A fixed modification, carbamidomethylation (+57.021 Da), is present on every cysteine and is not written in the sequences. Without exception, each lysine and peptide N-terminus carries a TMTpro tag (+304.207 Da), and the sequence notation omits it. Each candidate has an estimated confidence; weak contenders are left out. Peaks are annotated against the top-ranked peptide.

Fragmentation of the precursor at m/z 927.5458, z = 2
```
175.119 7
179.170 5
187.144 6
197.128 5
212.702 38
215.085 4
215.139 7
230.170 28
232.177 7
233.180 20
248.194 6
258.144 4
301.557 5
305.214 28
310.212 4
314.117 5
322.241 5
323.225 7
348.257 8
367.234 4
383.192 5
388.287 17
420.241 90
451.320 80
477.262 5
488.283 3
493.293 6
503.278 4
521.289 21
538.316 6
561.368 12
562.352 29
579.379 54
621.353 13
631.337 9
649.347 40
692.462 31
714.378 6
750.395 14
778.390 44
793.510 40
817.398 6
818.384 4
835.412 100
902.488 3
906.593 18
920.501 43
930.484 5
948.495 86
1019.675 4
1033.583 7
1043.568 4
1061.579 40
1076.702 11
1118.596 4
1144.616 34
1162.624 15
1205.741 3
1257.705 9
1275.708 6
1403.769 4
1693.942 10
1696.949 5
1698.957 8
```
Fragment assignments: 451.320 -> y1, 579.379 -> y2, 692.462 -> y3, 793.510 -> y4, 906.593 -> y5, 1019.675 -> y6, 1076.702 -> y7, 1205.741 -> y8, 420.241 -> b1, 521.289 -> b2, 649.347 -> b3, 778.390 -> b4, 835.412 -> b5, 948.495 -> b6, 1061.579 -> b7, 1162.624 -> b8, 1275.708 -> b9, 1403.769 -> b10, 561.368 -> y2-H2O, 562.352 -> y2-NH3, 503.278 -> b2-H2O, 631.337 -> b3-H2O, 817.398 -> b5-H2O, 818.384 -> b5-NH3, 930.484 -> b6-H2O, 1043.568 -> b7-H2O, 1144.616 -> b8-H2O, 1257.705 -> b9-H2O, 493.293 -> a2, 621.353 -> a3, 750.395 -> a4, 920.501 -> a6, 1033.583 -> a7, 187.144 -> internal IT-CO, 197.128 -> internal IT-H2O, 215.139 -> internal IT, 305.214 -> intact tag
Putative IDs:
1) DTQEGIITIQK (almost certain)
Modified residues: only the fixed ones | Chemical formula: C69[13C]14H142N16[15N]4O26 | Mass error: +0.8 ppm | Cleavages seen: 10 of 10 | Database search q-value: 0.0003 | Protein's organism: Rattus norvegicus | Order not shown by the fragments: none

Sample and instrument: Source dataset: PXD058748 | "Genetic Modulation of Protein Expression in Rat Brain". Sampled organism(s): Rattus norvegicus. Sample details: material: whole brain. Enzymatic digestion was performed using trypsin. Fragmentation: HCD; instrument: Orbitrap Fusion.